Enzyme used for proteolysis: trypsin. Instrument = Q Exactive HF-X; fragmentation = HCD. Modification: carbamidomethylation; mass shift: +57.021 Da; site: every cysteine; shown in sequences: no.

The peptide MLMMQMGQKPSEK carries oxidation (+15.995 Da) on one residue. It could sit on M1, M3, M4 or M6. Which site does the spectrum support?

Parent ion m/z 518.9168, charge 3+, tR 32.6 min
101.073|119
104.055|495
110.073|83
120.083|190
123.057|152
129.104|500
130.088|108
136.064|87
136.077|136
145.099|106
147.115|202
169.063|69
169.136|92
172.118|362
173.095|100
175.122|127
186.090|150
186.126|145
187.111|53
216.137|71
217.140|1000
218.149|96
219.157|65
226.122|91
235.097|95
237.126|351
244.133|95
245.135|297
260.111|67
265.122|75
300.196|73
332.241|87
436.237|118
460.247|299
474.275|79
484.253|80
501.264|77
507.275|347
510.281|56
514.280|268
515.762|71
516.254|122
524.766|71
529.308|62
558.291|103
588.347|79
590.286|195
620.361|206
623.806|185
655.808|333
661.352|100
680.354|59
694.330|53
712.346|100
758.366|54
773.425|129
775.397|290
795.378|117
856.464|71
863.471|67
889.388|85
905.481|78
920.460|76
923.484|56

Modified at M6: MLMMQM[Oxidation]GQKPSEK. M6, not M4, is consistent with y9^2+ at 524.766 and y8 at 920.460. M6, not M3, is consistent with y9^2+ at 524.766, y10^2+ at 590.286 and y8 at 920.460. Ion evidence (b2 at 245.135, y10^2+ at 590.286 and y11^2+ at 655.808) fits M6, not M1.

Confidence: 98%
Peak labels: [(101.073, "immonium Q"), (104.055, "immonium M"), (129.104, "y1-18"), (130.088, "y1-17"), (147.115, "y1"), (173.095, "y3-18^2+"), (217.140, "a2"), (245.135, "b2"), (460.247, "y4"), (515.762, "y9-18^2+"), (516.254, "y9-17^2+"), (524.766, "y9^2+"), (558.291, "y10-64^2+"), (588.347, "y5"), (590.286, "y10^2+"), (623.806, "y11-64^2+"), (655.808, "y11^2+"), (680.354, "y12-64^2+"), (712.346, "y12^2+"), (773.425, "y7"), (856.464, "y8-64"), (920.460, "y8")]